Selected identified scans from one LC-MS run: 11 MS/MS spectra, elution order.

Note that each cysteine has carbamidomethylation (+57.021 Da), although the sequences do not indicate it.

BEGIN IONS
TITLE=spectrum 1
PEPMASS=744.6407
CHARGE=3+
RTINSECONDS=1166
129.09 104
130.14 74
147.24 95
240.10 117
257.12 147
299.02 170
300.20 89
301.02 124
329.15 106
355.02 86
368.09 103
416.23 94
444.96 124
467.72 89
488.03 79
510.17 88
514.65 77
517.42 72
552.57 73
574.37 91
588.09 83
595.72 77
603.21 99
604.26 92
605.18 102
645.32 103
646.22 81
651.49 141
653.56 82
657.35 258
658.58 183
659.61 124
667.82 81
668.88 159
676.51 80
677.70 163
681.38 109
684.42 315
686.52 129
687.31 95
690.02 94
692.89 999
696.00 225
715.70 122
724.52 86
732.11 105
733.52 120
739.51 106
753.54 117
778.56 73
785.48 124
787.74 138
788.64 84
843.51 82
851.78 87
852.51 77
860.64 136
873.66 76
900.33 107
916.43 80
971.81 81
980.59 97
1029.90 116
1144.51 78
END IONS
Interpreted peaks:
444.96 b7++ or b11+++
657.35 y5+
724.52 b12++
785.48 y7+
900.33 y8+
1144.51 y10+
Leading candidate: [Acetyl]-SEHEPEHEADEDGAPQEQR - 90%
Mods: acetylation on the N-terminus
Theoretical neutral mass: 2230.8999 Da
Backbone bonds with an ion: 4 of 18
Organism: Methylorubrum extorquens

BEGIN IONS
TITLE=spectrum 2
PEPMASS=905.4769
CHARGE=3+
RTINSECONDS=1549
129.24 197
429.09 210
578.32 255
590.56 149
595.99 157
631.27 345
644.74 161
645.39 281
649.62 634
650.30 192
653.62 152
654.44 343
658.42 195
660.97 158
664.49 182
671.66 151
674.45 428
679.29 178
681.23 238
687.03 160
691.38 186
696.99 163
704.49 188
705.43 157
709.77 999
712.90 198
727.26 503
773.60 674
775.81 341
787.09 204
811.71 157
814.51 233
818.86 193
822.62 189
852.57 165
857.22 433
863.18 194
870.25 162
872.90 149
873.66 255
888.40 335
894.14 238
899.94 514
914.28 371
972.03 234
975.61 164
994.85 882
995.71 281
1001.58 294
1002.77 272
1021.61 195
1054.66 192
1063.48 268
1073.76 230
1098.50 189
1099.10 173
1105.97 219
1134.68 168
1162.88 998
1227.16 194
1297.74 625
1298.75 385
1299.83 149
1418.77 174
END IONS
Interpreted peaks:
631.27 y17+++
645.39 b12++
649.62 y12++
674.45 y6+
681.23 b19+++
704.49 y13-H2O++
709.77 b13++
727.26 b7+
773.60 y7+
775.81 y22+++
857.22 b16++ or b24+++
888.40 y8+
914.28 b17++
994.85 y18++
1001.58 y9+
1063.48 y19++
1098.50 y20++
1162.88 y22++
1297.74 y12+
1298.75 y12+ isotope
Leading candidate: VYKGAAHPHEAQQPQALDVGSLNRK - 90%
Mods: none
Theoretical neutral mass: 2713.4048 Da
Backbone bonds with an ion: 11 of 24
Organism: Methylorubrum extorquens

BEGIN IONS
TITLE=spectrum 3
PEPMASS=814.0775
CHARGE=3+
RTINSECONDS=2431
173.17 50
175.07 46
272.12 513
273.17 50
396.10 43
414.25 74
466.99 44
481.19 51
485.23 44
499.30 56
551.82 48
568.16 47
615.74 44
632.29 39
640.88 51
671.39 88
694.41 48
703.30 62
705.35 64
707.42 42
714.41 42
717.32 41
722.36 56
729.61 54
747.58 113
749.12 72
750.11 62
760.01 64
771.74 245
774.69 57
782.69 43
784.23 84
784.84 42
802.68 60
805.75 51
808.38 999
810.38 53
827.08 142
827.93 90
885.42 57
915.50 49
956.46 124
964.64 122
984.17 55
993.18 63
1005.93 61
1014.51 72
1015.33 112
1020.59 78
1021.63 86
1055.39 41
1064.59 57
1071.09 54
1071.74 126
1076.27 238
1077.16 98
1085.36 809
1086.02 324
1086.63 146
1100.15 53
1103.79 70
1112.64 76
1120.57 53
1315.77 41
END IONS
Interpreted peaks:
173.17 a2+
175.07 y1+
272.12 y2+
396.10 b5-H2O+
414.25 b5+
747.58 y20+++
808.38 precursor-H2O+++
827.08 y14++
964.64 y16++
1020.59 b19++
1076.27 b20-H2O++
1085.36 b20++
1086.63 b11+
1120.57 y20++
Leading candidate: EAGGVVCDLQGRPAVYNRPEPR - 90%
Mods: only the fixed ones
Theoretical neutral mass: 2439.2077 Da
Backbone bonds with an ion: 8 of 21

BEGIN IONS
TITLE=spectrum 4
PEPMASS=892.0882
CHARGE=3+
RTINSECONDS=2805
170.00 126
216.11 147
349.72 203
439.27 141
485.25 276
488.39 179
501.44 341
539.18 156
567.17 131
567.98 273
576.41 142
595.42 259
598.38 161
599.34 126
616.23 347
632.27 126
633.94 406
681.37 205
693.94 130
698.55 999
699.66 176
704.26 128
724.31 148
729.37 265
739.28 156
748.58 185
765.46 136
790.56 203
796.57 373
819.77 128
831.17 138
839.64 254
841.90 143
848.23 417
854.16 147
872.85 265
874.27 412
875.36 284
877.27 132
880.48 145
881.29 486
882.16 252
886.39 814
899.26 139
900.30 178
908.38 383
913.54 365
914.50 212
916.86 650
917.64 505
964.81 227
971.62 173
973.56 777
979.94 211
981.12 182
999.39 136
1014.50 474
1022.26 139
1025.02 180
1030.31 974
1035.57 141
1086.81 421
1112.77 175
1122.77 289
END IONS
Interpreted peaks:
216.11 y5++
349.72 y8++
485.25 b6-H2O+
488.39 y6+
576.41 y12++
616.23 b7+
633.94 y13++
698.55 y8+
699.66 y8+ isotope
729.37 b8+
796.57 y24+++
831.17 b16++
848.23 y17++
881.29 b17++
886.39 precursor-H2O+++
913.54 y10+
914.50 y10+ isotope
916.86 y18++
973.56 y19++
1014.50 y11+
1030.31 y20++
1086.81 y21++
1122.77 b22++
Leading candidate: DGDGSALIIHANEDDHTSQPIGGAGAR - 90%
Mods: none
Theoretical neutral mass: 2673.2379 Da
Backbone bonds with an ion: 13 of 26

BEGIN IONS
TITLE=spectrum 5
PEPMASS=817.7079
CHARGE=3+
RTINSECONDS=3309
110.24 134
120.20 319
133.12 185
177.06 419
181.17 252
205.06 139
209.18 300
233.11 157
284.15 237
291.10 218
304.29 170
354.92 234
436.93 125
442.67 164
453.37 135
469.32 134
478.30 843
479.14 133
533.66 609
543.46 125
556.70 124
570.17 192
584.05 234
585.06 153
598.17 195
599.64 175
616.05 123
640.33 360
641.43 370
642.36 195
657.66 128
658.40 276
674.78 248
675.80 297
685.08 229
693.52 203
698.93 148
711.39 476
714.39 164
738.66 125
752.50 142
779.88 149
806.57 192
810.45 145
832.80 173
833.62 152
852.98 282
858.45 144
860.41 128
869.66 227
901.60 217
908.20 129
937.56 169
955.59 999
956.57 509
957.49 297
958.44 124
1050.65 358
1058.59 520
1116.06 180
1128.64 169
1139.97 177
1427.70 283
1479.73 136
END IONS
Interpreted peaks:
110.24 immonium H
120.20 immonium F
177.06 a2+
205.06 b2+
284.15 y2+
478.30 y8++
543.46 y4+
570.17 b10++
640.33 y5-H2O+
641.43 y5-NH3+
642.36 y5-NH3+ isotope
658.40 y5+
685.08 b12++
832.80 y14++
858.45 y7+
937.56 y8-H2O+
955.59 y8+
956.57 y8+ isotope
1058.59 y18++
Leading candidate: GFMTTIHSYTNDQPSLDQMHK - 99%
Mods: none
Theoretical neutral mass: 2450.0995 Da
Backbone bonds with an ion: 10 of 20

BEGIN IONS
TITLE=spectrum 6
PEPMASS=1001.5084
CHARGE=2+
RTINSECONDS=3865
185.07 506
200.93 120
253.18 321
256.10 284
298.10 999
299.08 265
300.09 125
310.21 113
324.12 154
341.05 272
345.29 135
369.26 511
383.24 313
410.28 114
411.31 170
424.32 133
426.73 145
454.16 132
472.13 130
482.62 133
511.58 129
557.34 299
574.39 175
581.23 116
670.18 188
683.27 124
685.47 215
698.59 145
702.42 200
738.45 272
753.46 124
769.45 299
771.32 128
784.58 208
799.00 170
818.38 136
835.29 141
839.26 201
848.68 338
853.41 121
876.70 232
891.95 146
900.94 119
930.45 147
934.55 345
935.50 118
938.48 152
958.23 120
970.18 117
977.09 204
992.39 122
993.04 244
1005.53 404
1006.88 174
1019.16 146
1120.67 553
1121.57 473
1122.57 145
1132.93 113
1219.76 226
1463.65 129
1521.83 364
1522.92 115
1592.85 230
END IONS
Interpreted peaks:
185.07 b2+
256.10 y2-H2O+
298.10 b3+
345.29 y3+
411.31 b4+
482.62 b5+
557.34 y5-NH3+
574.39 y5+
934.55 y9+
935.50 y9+ isotope
992.39 precursor-H2O++
1005.53 y10+
1120.67 y11+
1121.57 y11+ isotope
1219.76 y12+
1463.65 y14+
Leading candidate: LALIAGDEVDASDASTQAVR - 99%
Mods: none
Theoretical neutral mass: 2001.0015 Da
Backbone bonds with an ion: 11 of 19

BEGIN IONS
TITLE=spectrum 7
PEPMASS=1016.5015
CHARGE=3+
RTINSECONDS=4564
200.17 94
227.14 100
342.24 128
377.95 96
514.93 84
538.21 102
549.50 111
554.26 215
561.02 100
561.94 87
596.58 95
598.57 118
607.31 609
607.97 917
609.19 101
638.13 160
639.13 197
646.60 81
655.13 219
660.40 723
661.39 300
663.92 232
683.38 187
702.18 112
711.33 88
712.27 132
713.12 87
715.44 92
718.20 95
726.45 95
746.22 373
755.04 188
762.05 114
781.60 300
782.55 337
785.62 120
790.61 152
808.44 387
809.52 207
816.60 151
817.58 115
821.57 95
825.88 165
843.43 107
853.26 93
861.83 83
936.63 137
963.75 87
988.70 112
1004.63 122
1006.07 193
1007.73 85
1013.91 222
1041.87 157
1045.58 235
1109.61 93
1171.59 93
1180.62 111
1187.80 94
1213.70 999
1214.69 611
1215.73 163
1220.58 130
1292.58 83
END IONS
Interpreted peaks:
200.17 b3+
607.31 y13++
660.40 y6+
661.39 y6+ isotope
663.92 y14++
746.22 b16-H2O++
755.04 b16++
781.60 b17-H2O++
790.61 b17++
808.44 b9+
809.52 b9+ isotope
816.60 y8+
825.88 b18++
936.63 b10+
1045.58 y11+
1213.70 y13+
1214.69 y13+ isotope
1292.58 b29++
Leading candidate: GAAPDPEAVQAGDELSAAAIPAGGDGVPVTTSR - 90%
Mods: none
Theoretical neutral mass: 3046.4843 Da
Backbone bonds with an ion: 12 of 32
Organism: Methylorubrum extorquens

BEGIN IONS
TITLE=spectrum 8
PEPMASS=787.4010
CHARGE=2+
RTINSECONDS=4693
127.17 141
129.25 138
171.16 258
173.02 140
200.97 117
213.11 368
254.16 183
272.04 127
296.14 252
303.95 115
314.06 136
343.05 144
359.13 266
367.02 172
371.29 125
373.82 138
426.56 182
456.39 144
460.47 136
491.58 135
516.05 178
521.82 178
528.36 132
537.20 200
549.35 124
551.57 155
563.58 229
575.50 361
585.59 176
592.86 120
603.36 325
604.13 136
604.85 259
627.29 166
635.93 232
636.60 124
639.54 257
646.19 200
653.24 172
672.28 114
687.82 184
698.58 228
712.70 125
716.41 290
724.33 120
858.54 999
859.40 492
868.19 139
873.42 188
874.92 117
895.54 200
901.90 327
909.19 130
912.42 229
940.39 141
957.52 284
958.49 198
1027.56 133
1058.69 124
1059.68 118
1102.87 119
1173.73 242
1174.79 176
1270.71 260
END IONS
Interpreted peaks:
171.16 b2-H2O+
254.16 y2-H2O+
272.04 y2+
303.95 b3+
359.13 y3+
516.05 b5+
603.36 y5+
635.93 y12++
716.41 y6+ or b7+
858.54 y8+
859.40 y8+ isotope
957.52 y9+
958.49 y9+ isotope
1058.69 y10+
1173.73 y11+
1174.79 y11+ isotope
1270.71 y12+
Leading candidate: STDPDTVAALMLSPR - 99%
Mods: none
Theoretical neutral mass: 1572.7818 Da
Backbone bonds with an ion: 8 of 14

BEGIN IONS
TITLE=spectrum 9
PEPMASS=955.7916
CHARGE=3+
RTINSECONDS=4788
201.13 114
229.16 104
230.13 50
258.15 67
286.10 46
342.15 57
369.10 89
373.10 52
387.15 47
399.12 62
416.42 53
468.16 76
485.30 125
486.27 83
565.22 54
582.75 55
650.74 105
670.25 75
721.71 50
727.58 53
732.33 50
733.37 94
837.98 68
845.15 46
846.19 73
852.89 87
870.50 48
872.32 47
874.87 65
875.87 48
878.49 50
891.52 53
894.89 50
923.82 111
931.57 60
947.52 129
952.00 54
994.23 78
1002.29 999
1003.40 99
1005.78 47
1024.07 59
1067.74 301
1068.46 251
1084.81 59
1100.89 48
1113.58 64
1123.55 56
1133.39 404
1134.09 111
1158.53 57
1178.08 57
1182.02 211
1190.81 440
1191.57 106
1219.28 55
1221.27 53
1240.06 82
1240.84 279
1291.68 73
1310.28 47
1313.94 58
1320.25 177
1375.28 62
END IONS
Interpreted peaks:
201.13 a2+
229.16 b2+
258.15 a3+
286.10 b3+
369.10 b4-H2O+
387.15 b4+
485.30 y4+
650.74 y11++
1002.29 y17++
1067.74 y18++
1133.39 y19++ or b20++
1158.53 b11-H2O+
1190.81 y20++
1240.06 y21++
Leading candidate: VEGTVDMMPTDLIYHTYLGEDGRPR - 99%
Mods: none
Theoretical neutral mass: 2864.3473 Da
Backbone bonds with an ion: 8 of 24

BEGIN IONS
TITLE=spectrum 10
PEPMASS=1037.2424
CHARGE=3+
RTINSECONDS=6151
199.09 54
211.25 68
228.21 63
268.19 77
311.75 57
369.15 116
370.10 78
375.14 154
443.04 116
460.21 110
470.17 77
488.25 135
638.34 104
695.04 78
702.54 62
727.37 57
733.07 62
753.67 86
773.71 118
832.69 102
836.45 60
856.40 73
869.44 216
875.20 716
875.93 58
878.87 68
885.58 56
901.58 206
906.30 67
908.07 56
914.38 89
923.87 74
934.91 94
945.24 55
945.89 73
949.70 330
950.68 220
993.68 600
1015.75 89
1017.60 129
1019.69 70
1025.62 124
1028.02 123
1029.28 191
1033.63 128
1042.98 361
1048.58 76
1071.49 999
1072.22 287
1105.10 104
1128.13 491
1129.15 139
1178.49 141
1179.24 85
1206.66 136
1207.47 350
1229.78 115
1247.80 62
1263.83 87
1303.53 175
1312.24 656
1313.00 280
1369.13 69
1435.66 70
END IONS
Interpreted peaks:
369.15 y3+
375.14 b4+
460.21 a5+
470.17 b5-H2O+
488.25 b5+
727.37 a8+
856.40 b9+
875.20 y26+++
949.70 y18++
1015.75 y9-NH3+
1033.63 y20-H2O++
1042.98 y20++
1071.49 y21++
1128.13 y22++
1178.49 y23++
1206.66 y24++ or b25-H2O++
1312.24 y26++
Leading candidate: GSDDIPLGTLGVSPGPVLMEAARPVLVVPPR - 90%
Mods: none
Theoretical neutral mass: 3108.7005 Da
Backbone bonds with an ion: 8 of 30

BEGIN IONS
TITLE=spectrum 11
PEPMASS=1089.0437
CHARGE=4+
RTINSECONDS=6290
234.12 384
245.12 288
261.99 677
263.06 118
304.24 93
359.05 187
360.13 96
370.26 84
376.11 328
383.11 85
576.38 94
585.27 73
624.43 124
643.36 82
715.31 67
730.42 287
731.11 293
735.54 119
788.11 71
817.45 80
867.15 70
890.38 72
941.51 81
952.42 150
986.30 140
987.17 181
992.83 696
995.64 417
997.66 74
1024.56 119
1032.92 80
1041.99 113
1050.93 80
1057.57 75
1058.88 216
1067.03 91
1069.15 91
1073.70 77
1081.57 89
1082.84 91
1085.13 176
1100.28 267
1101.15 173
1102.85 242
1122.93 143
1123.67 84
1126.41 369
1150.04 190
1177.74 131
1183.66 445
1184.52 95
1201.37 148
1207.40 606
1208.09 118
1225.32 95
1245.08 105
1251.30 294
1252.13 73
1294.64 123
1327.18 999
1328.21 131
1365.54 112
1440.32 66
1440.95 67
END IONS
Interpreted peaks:
234.12 a2+
245.12 b2-NH3+
261.99 b2+
359.05 b3-NH3+
376.11 b3+
624.43 y11++
788.11 y14++
817.45 y22+++
890.38 b8-NH3+
986.30 y18++
992.83 y27+++
997.66 y9+
1069.15 b20-H2O++
1100.28 y20++
1126.41 y31+++
1207.40 y34+++
1225.32 y22++
1294.64 y36+++
Leading candidate: NFNPMMATAAEVTVAQVEHLVEPGEIDPDHIHTPGIFIGR - 90%
Mods: none
Theoretical neutral mass: 4352.1358 Da
Backbone bonds with an ion: 12 of 39

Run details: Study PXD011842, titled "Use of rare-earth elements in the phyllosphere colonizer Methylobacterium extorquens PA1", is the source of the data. Sample source (organism): Methylorubrum extorquens PA1. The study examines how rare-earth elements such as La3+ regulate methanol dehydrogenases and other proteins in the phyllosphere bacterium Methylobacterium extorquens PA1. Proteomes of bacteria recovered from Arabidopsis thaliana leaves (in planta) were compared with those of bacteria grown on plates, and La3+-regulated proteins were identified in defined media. Sample details: strain: PA1; material: bacterial cells. Protease used: trypsin. Instrument: Orbitrap Fusion (fragmentation by HCD). MS2 resolution: low (0.5 m/z tolerance).